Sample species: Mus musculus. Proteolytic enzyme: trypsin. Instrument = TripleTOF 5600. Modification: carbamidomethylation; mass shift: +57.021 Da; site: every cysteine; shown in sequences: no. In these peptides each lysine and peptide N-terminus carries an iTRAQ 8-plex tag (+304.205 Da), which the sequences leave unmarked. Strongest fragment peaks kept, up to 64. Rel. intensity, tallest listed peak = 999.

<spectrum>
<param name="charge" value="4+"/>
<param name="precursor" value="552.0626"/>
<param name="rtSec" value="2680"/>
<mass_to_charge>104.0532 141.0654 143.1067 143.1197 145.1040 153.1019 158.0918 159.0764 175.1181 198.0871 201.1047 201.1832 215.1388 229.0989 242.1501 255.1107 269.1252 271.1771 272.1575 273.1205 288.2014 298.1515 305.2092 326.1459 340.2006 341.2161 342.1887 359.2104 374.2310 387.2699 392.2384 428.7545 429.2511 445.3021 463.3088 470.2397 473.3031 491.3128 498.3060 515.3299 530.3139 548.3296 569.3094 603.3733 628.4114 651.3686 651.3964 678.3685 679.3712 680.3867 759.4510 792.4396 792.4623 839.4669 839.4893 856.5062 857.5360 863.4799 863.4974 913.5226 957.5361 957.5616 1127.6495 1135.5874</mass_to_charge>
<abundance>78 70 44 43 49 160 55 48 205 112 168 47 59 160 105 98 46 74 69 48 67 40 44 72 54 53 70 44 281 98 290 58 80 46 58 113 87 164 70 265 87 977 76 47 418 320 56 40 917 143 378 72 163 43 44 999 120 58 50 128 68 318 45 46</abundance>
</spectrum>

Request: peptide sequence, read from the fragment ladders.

The 4+ precursor ion, m/z 552.0626, has neutral mass 2204.221 Da.

Here is the y series, read from the C-terminus and starting from water plus a proton (19.018):
y1 175.1181: +156.1003 = R
y2 288.2014: +113.0833 = L/I
y3 387.2699: +99.0685 = V
y4 515.3299: +128.0600 = Q
y5 628.4114: +113.0815 = L/I
y6 759.4510: +131.0396 = M
y7 856.5062: +97.0552 = P
y8 957.5616: +101.0554 = T
y10 1127.6495: +170.0879 = a gap, perhaps A + V, or G + L/I
Between the last y ion and the whole peptide (MH+): 1077.58 = residues not identified by this step

For the b series, read from the N-terminus and start from a proton (1.007):
b1 392.2384: +391.2311 = S with the terminal +304.21
b2 491.3128: +99.0744 = V
b3 548.3296: +57.0168 = G
b4 679.3712: +131.0416 = M
b5 792.4623: +113.0911 = L/I
b6 863.4974: +71.0351 = A

Given the precursor mass, the b ion at 863.4974 and the y ion at 1127.6495 break bonds that are 215.09 apart: a gap, perhaps N + T, or Q + S

Reading, N- to C-terminus: SVGMLA[gap 215.09][gap 170.0879]TPMLQVLR (unresolved stretches are given as masses). L stands for leucine or isoleucine, which have the same mass.

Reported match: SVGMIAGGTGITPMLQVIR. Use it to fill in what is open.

The gap of 215.09 is GGT, calculated 215.091.
The gap of 170.0879 is GI, calculated 170.106.
Whole peptide: calculated 2204.233 Da, measured 2204.221.

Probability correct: 0.99
Assigned peaks: y_1 = 175.1181; y_2 = 288.2014; y_3 = 387.2699; y_4 = 515.3299; y_5 = 628.4114; y_6 = 759.4510; y_7 = 856.5062; y_7++ = 428.7545; y_8 = 957.5616; y_10 = 1127.6495; b_1 = 392.2384; b_2 = 491.3128; b_3 = 548.3296; b_4 = 679.3712; b_5 = 792.4623; b_6 = 863.4974; b_10 = 1135.5874; y_1-NH3 = 158.0918; y_2-NH3 = 271.1771; y_4-NH3 = 498.3060; y_7-NH3 = 839.4893; b_2-H2O = 473.3031; b_3-H2O = 530.3139; internal GT-H2O = 141.0654; internal GT = 159.0764; internal PM-CO = 201.1047; internal IT = 215.1388; internal PM = 229.0989; internal LQ = 242.1501; internal TGI = 272.1575; internal GGTG = 273.1205; internal LQV = 341.2161; internal PMLQ = 470.2397; internal PMLQV = 569.3094; Imm-M = 104.0532; whole tag = 305.2092